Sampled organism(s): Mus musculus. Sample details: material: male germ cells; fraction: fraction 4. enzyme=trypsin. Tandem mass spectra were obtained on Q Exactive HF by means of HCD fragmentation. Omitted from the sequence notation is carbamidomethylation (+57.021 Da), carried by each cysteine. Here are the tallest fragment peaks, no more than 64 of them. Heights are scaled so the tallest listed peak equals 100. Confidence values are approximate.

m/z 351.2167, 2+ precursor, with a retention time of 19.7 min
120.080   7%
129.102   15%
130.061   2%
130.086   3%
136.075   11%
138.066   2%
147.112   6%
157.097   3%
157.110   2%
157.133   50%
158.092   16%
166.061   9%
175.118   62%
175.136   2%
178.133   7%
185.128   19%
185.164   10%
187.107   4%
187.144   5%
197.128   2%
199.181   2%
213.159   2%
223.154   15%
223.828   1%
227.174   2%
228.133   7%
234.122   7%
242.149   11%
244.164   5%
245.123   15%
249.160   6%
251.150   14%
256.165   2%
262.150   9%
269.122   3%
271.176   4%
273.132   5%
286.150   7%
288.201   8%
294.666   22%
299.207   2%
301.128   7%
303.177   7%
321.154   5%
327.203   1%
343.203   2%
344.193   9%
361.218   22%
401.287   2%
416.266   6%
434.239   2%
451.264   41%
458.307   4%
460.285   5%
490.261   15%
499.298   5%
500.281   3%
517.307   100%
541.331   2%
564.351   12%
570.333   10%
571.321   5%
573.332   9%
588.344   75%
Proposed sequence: LAGVVSR [secure]
PTMs: none
Chemical formula: C30H56N10O9
Mass error: -6.2 ppm
Bonds covered: 6 of 6
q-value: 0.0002
From protein: Pleckstrin homology domain-containing family G member 5 (Plekhg5, Q66T02)
Position in protein: 608-614
Taxon: Mus musculus
Precursor neutral mass: 700.419 Da
Residues whose order the peaks leave open: none
Peaks accounted for: 129.10 = internal-GV-28 | 157.10 = internal-GV | 157.13 = a2 | 158.09 = y1-17 | 175.12 = y1 | 185.13 = b2 | 187.11 = internal-VS | 228.13 = internal-AGV | 242.15 = b3 | 245.12 = y2-17 | 256.17 = internal-GVV | 262.15 = y2 | 327.20 = internal-AGVV | 343.20 = y3-18 | 344.19 = y3-17 | 361.22 = y3 | 460.29 = y4 | 499.30 = y5-18 | 500.28 = y5-17 | 517.31 = y5 | 570.33 = y6-18 | 571.32 = y6-17 | 588.34 = y6